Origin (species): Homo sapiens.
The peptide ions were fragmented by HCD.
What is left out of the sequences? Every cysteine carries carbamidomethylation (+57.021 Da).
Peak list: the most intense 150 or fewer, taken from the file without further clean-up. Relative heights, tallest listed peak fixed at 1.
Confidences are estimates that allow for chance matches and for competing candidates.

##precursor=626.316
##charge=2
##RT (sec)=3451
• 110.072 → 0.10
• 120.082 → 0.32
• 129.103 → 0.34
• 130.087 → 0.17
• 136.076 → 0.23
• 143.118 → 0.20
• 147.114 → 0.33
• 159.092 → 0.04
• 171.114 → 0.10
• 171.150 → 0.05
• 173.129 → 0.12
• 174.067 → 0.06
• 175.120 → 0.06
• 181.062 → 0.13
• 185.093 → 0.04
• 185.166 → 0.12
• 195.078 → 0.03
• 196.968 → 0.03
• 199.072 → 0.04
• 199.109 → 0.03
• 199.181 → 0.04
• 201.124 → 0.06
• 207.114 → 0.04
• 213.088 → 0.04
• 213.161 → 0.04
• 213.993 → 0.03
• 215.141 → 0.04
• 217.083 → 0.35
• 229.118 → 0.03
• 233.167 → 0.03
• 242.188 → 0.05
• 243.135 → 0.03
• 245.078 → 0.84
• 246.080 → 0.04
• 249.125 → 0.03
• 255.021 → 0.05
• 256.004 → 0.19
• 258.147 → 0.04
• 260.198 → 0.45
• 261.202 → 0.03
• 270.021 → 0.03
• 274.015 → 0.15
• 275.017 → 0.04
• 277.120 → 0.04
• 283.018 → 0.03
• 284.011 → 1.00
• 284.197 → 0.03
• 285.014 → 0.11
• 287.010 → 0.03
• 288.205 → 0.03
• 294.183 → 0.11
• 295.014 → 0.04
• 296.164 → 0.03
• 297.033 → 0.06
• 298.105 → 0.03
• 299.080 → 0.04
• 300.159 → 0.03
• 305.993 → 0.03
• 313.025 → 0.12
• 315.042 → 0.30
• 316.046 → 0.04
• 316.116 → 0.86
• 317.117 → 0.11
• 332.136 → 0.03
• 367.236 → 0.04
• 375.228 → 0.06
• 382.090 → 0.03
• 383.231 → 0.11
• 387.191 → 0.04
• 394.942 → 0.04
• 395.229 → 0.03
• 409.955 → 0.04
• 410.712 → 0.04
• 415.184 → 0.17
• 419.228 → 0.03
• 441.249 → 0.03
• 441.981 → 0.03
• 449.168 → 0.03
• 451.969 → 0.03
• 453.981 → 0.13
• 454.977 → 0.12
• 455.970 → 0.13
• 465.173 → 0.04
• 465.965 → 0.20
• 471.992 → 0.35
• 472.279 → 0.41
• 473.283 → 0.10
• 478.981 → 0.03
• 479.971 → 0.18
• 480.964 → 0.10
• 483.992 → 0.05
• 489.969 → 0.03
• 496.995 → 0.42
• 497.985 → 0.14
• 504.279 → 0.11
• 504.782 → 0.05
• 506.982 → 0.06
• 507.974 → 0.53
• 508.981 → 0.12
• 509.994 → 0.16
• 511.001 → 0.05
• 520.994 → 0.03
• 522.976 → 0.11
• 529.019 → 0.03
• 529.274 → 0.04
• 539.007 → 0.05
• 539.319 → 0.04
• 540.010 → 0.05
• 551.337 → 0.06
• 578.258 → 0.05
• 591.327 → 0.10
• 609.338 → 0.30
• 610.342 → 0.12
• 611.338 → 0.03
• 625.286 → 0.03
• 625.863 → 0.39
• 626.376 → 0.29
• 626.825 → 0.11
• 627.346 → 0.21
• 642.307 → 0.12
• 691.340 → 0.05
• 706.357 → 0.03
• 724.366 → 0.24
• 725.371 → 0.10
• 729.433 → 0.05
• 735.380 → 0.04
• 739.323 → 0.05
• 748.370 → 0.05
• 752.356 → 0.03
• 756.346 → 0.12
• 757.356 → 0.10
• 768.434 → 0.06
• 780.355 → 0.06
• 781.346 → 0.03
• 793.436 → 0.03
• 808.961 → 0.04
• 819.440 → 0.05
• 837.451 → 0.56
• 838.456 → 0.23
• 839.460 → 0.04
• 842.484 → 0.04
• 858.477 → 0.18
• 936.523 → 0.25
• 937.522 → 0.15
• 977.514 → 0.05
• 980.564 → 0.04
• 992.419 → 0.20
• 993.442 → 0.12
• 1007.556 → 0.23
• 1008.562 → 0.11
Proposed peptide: DEAVLDHPDLK [99%]
Modifications: none | Formula: C54H86N14O20 | Calculated mass: 1250.6143 Da | Matched intensity: 45% | Bond coverage: 9 of 10 | Protein's organism: Homo sapiens | Neutral mass: 1250.617 Da | Stretches of unproven order: D1-E2
Explained peaks:
- y1, 147.114
- y2, 260.198
- y3, 375.228
- y4, 472.279
- y5, 609.338
- y6, 724.366
- y7, 837.451
- y7^2, 419.228
- y8, 936.523
- y9, 1007.556
- y9^2, 504.279
- b2, 245.078
- b3, 316.116
- b4, 415.184
- b7, 780.355
- y1-H2O, 129.103
- y1-NH3, 130.087
- y2-H2O, 242.188
- y5-H2O, 591.327
- y5-H2O^2, 296.164
- y6-H2O, 706.357
- y7-H2O, 819.440
- y7-NH3^2, 410.712
- b3-H2O, 298.105
- a2, 217.083
- a4, 387.191
- a7, 752.356
- int(AV-CO), 143.118
- int(AV), 171.114
- int(PD-CO), 185.093
- int(VL-CO), 185.166
- int(LD-CO), 201.124
- int(PD), 213.088
- int(VL), 213.161
- int(LD), 229.118
- int(AVL), 284.197
- int(EAV), 300.159
- int(DHPD), 465.173
- H immonium, 110.072
- b2 M+1, 246.080
- y2 M+1, 261.202
- b3 M+1, 317.117
- y4 M+1, 473.283
- y9^2 M+1, 504.782
- y5 M+1, 610.342
- y6 M+1, 725.371
- y7 M+1, 838.456
- y7 M+2, 839.460
- y8 M+1, 937.522
- y9 M+1, 1008.562